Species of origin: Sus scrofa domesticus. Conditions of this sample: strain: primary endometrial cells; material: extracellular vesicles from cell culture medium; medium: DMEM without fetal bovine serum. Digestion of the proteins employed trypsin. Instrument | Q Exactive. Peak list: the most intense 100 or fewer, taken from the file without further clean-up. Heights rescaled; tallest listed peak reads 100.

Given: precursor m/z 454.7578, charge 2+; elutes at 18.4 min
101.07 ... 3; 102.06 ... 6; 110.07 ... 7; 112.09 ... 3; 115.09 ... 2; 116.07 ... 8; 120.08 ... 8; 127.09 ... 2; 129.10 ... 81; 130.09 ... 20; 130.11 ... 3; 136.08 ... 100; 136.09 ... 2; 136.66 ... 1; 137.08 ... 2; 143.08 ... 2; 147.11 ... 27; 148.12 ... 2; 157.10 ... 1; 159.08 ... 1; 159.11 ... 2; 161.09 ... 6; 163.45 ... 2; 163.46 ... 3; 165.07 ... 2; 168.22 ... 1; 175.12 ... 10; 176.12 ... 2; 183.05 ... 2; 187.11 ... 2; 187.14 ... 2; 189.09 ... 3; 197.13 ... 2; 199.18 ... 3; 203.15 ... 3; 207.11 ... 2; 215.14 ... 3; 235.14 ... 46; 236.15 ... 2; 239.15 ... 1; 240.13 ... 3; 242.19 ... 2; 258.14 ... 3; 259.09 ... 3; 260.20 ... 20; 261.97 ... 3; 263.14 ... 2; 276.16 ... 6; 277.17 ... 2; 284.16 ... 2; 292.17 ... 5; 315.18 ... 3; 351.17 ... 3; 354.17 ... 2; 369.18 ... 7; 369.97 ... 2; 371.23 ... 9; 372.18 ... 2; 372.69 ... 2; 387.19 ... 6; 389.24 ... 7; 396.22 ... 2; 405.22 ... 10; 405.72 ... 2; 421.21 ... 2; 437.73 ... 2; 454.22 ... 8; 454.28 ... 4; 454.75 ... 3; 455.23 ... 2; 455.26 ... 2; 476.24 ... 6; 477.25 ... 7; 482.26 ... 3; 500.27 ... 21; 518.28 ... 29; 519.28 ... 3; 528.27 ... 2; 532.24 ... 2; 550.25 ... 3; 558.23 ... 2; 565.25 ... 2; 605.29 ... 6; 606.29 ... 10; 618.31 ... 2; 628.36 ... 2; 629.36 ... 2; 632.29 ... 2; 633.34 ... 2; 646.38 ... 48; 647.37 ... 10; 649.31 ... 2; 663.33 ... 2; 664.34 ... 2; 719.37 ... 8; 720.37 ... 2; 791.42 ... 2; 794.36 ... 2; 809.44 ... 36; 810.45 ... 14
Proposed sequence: VYKEELK
Est. probability: 99%
Modifications: none
Calculated mass: 907.5015 Da
Precursor error: -0.5 ppm
Order taken from the database: none
What each peak is:
102.06: imm. E
129.10: y1-H2O
130.09: y1-NH3
130.11: y1-H2O iso1
136.08: imm. Y
137.08: imm. Y iso1
147.11: y1
148.12: y1 iso1
235.14: a2
236.15: a2 iso1
240.13: internal KE-H2O
242.19: y2-H2O
258.14: internal KE
259.09: internal EE
260.20: y2
263.14: b2
292.17: internal YK
315.18: y5-NH3²⁺
369.18: internal KEE-H2O
371.23: y3-H2O
372.18: internal EEL
387.19: internal KEE
389.24: y3
396.22: y6-H2O²⁺
405.22: y6²⁺
405.72: y6²⁺ iso1
421.21: internal YKE
500.27: y4-H2O
518.28: y4
519.28: y4 iso1
550.25: internal YKEE
628.36: y5-H2O
632.29: b5-NH3
646.38: y5
647.37: y5 iso1
649.31: b5
791.42: y6-H2O
809.44: y6
810.45: y6 iso1